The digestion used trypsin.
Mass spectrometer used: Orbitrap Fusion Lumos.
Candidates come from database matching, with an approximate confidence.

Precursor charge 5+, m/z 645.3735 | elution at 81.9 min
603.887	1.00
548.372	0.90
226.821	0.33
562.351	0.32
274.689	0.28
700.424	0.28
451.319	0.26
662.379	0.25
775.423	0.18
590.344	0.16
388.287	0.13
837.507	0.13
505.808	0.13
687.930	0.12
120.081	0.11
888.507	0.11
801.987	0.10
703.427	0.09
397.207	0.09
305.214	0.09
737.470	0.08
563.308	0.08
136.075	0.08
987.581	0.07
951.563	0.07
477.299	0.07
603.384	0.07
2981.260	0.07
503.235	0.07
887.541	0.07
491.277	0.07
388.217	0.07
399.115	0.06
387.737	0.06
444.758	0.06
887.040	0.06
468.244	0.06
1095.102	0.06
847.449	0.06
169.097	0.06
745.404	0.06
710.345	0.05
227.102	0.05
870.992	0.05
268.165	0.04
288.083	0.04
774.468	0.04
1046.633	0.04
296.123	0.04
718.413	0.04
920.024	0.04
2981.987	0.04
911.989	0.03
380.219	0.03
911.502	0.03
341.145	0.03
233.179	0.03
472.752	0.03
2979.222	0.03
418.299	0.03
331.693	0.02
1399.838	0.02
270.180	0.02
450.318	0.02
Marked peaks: y1 at 451.319; y2 at 548.372; y2 2+ at 274.689; y11 2+ at 775.423; b2 at 491.277; b3 at 590.344; b4 at 703.427; b5 at 774.468; b6 2+ at 603.887; b8 2+ at 687.930; b9 2+ at 737.470; b10 2+ at 801.987; b11 2+ at 837.507; b12 2+ at 887.040; b13 2+ at 951.563; a3 at 562.351; int. PA at 169.097; int. PAV at 268.165; int. PAVE at 397.207; int. PAVEA at 468.244; imm. F at 120.081; whole tag at 305.214; b12 2+ 13C at 887.541
Plausible peptides:
#1 (+304.21)-ADVLAK(+304.21)PAVEAVENGDIQFVPK(+304.21), secure, 99%
Mods: a TMTpro tag on the N-terminus, a TMTpro tag on K6 and a TMTpro tag on K22 | Share of listed intensity explained: 60% | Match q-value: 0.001